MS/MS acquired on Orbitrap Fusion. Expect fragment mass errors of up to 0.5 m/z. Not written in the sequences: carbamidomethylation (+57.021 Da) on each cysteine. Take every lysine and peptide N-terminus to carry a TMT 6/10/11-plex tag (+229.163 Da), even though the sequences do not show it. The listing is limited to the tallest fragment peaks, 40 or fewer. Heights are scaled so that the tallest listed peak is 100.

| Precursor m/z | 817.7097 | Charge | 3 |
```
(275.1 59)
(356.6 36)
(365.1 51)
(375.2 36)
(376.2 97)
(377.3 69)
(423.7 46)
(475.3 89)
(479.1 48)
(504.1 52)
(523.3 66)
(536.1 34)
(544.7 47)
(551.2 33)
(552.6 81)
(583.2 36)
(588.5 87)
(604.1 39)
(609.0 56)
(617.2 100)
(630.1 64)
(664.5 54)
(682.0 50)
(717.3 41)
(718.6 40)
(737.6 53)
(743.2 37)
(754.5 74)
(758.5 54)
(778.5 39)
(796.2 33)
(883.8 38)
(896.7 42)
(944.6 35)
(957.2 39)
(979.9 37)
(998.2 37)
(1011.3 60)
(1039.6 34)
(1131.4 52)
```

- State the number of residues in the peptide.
  15 residues in total.

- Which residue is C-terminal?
  Lysine, symbol K.

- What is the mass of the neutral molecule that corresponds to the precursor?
  First m/z − 1.00728, then × 3: 2450.107 Da.

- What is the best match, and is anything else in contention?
  HM[+15.9949]S[+79.9663]EFM[+15.9949]ECNLNELVK - high, 99%

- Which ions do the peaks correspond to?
  376.2 is y1, 475.3 is y2, 479.1 is b5^2, 552.6 is b6^2, 583.2 is b3-H3PO4, 588.5 is y3, 617.2 is b7^2, 717.3 is y4, 754.5 is b9^2, 944.6 is y6, 957.2 is b5

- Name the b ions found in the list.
  b5, b6, b7 and b9.

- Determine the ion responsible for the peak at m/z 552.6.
  The signal at m/z 552.6 is annotated b6^2: the first 6 residues (HMSEFM), charge 2+.

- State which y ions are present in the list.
  y1, y2, y3, y4 and y6.

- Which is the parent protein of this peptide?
  Proteasome subunit alpha type-1 (PSMA1, P25786), residues 175 to 189.